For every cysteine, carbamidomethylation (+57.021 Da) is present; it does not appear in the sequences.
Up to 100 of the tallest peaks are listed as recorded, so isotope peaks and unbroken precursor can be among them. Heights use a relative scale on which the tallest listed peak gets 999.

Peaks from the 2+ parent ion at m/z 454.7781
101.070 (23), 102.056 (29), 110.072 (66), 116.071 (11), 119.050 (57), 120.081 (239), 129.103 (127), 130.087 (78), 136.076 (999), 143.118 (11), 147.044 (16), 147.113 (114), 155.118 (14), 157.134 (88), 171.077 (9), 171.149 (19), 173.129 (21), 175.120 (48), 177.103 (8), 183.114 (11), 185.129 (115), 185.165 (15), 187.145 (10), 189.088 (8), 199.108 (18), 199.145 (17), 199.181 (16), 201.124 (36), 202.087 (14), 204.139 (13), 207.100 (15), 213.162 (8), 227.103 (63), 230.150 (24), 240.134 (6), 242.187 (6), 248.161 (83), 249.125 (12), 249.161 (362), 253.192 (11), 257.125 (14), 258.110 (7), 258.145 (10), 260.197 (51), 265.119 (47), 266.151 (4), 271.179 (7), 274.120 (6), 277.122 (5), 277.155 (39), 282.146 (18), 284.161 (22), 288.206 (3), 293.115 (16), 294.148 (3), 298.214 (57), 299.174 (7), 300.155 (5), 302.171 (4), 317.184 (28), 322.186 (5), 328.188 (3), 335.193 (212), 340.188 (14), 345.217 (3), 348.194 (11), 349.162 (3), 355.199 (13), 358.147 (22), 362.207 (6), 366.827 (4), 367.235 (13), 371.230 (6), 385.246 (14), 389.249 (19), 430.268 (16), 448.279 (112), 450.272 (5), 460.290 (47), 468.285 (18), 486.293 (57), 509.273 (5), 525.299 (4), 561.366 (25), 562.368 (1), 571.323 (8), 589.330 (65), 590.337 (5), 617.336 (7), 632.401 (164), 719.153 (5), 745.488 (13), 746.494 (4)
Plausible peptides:
1) YIAIISTK | very high, 99%
PTMs: none | Formula: C43H73N9O12 | Calculated monoisotopic mass: 907.5379 Da | Matched intensity: 68% | Bonds covered: 7 of 7 | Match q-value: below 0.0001 | Residues whose order the peaks leave open: none
Ions assigned: immonium Y at 136.076, a2 at 249.161, y3 at 335.193, y6 at 632.401, y1-H2O at 129.103, internal-IA at 185.129, y1 at 147.113, y4 at 448.279, internal-IA-CO at 157.134, y2 at 248.161, y1-NH3 at 130.087, internal-IAI at 298.214, b2 at 277.155, internal-IS at 201.124, y3-H2O at 317.184, y5 at 561.366, y2-H2O at 230.150, internal-IST-H2O at 284.161, internal-IS-CO at 173.129, y4-H2O at 430.268, internal-AIIS at 385.246, y7 at 745.488, b3 at 348.194, internal-IS-H2O at 183.114, internal-ST-H2O at 171.077, internal-ST at 189.088, internal-IST at 302.171, y7 M+1 at 746.494, y5 M+1 at 562.368

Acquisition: Experimental condition: material: cell pellet. Enzyme used for proteolysis: trypsin. Instrument | Q Exactive.